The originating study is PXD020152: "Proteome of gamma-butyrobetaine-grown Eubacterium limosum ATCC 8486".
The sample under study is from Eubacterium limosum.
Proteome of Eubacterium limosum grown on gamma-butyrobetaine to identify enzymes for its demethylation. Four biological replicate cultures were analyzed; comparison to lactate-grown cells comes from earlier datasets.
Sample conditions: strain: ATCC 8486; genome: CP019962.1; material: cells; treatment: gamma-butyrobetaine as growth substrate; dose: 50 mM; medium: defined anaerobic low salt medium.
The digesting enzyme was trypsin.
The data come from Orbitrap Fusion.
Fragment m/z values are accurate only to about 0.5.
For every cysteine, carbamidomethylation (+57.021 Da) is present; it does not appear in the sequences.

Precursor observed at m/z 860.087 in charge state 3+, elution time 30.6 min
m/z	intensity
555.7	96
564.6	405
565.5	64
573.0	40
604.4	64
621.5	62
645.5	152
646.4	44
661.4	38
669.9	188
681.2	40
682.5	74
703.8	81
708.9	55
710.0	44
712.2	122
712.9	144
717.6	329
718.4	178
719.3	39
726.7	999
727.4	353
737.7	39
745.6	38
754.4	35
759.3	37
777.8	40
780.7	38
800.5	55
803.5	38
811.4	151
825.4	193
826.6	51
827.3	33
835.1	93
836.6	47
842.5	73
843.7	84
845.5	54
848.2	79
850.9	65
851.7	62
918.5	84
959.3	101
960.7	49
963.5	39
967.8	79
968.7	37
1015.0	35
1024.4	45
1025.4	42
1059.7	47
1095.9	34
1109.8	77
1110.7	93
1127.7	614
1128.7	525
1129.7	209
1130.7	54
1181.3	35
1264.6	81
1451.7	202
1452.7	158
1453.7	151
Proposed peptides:
1. RSPENTDEFM(+15.99)DIPANTVIASVGAK, 90%
Mods: oxidation on M10 | Intensity explained: 55% | Cleavages seen: 6 of 23 | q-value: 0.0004
Interpreted peaks:
564.6,y12²⁺
645.5,y7
646.4,y7+i
669.9,b11²⁺ or y14-NH3²⁺
717.6,b12-H2O²⁺
726.7,b12²⁺
800.5,b7
825.4,y16²⁺
845.5,y9
959.3,y10 or b17-NH3²⁺
967.8,b17²⁺
1110.7,y21-H2O²⁺ or y12-NH3
1127.7,y12
1128.7,y12+i
1181.3,b22²⁺
1451.7,b12
1452.7,b12+i